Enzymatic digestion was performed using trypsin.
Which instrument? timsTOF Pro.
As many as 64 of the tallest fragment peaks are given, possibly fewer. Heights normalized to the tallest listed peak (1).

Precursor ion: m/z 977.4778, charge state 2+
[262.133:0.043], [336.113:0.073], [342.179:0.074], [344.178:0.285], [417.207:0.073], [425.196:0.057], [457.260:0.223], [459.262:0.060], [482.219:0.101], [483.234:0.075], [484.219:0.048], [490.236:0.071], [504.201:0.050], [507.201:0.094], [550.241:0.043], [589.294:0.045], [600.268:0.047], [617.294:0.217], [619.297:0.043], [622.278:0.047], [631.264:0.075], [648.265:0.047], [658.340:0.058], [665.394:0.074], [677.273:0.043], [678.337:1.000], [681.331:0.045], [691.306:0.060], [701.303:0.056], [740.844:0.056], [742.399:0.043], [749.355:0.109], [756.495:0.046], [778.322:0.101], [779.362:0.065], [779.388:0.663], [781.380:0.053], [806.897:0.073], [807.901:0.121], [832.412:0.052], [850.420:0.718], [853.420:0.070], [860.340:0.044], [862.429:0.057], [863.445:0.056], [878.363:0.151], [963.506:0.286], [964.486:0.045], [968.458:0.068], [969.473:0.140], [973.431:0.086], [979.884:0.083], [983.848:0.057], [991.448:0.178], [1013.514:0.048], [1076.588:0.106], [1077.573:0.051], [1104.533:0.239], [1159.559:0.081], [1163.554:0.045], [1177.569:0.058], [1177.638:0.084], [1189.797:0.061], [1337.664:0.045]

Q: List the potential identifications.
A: TEIIC[Carbamidomethyl]C[Carbamidomethyl]TLIATPVGYDK [99%]

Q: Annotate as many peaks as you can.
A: 262.133 is y2, 425.196 is y3, 482.219 is y4, 678.337 is y6, 779.388 is y7, 850.420 is y8, 963.506 is y9, 1076.588 is y10, 1177.638 is y11, 1337.664 is y12, 749.355 is y13++, 862.429 is y15++, 344.178 is b3, 457.260 is b4, 617.294 is b5, 878.363 is b7, 991.448 is b8, 1104.533 is b9, 832.412 is y8-H2O, 417.207 is y8-NH3++, 740.844 is y13-NH3++, 853.420 is y15-H2O++, 973.431 is b8-H2O, 589.294 is a5, 968.458 is p-H2O++, 336.113 is internal-GYD

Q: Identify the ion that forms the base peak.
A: The ion y6 gives the peak at m/z 678.337; it corresponds to the last 6 residues (PVGYDK), charge 1+.

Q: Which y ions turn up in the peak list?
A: y2, y3, y4, y6, y7, y8, y9, y10, y11, y12, y13 and y15.

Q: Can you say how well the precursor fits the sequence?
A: A theoretical m/z of 977.4866 puts the error at -9.0 ppm.